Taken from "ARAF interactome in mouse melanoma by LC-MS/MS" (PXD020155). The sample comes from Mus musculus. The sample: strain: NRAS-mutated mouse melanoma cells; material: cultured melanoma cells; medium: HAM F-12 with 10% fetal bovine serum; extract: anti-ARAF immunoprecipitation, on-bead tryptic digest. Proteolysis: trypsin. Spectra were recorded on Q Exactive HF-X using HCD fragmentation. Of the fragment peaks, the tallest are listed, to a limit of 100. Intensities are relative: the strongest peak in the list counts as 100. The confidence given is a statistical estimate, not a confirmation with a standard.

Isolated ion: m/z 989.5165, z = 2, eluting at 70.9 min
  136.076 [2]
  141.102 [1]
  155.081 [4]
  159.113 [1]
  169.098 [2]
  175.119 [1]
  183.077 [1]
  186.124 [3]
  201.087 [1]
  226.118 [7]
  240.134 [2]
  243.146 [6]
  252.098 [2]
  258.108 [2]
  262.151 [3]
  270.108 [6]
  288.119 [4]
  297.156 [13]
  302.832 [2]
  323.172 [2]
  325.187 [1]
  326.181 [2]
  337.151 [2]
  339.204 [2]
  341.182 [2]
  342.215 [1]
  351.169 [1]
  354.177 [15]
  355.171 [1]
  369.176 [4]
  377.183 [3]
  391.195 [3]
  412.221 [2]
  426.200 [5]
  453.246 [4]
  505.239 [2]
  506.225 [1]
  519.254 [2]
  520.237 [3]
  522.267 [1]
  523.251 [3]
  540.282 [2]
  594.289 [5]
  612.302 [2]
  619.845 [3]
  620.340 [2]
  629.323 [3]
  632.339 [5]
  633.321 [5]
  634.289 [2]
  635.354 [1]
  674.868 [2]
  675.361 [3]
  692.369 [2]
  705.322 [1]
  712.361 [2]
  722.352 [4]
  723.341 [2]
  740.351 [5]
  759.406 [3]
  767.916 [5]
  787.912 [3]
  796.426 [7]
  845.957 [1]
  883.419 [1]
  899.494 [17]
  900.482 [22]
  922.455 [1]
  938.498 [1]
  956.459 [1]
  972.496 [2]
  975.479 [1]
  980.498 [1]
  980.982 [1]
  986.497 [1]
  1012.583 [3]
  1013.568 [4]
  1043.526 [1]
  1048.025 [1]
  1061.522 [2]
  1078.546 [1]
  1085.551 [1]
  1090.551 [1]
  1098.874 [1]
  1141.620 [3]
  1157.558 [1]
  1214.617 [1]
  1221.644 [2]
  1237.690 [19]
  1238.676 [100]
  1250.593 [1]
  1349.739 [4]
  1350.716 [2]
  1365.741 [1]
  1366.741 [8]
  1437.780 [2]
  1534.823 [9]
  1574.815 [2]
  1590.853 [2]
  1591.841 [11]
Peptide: EASVGPAQPQLPAVLQ[Deamidated]ESR
Conf.: 0.75
Other candidates: EASVGPAQPQ[Deamidated]LPAVLQESR, 0.20
These differ only in where the modification sits.
Source protein: 2-oxoglutarate dehydrogenase-like, mitochondrial (Ogdhl, E9Q7L0) | Protein positions: 80-98 | Measured neutral mass: 1977.018 Da
Peak labels for the leading candidate:
  1238.676 y11+
  900.482 y8+
  354.177 int QPQ
  297.156 int PAQ
  1591.841 y15+
  1534.823 y14+
  1366.741 y12+
  226.118 int QP
  796.426 y15++
  270.108 b3-H2O+
  594.289 b7-H2O+
  740.351 b8+
  633.321 y5+
  767.916 y14++
  426.200 b5-H2O+
  369.176 b4-H2O+
  722.352 b8-H2O+
  1013.568 y9+
  155.081 int GP
  288.119 b3+
  619.845 y11++
  787.912 y15-NH3++
  759.406 y14-NH3++
  262.151 y2+
  1141.620 y10+
  391.195 y3+
  520.237 y4+
  523.251 b6-H2O+
  675.361 y12-NH3++
  612.302 b7+
  169.098 int PA
  723.341 b8-NH3+
  339.204 int PQL
  1221.644 y11-NH3+
  1061.522 b11-NH3+
  1437.780 y13+
  674.868 y12-H2O++
  1574.815 y15-NH3+
  341.182 int SVGP
  712.361 a8+
  1078.546 b11+
  201.087 b2+
  141.102 int PA-CO
  175.119 y1+
  522.267 int PAQPQ
  325.187 int VGPA
  980.498 p-H2O++
  183.077 b2-H2O+
  635.354 int PAQPQL
  845.957 y16++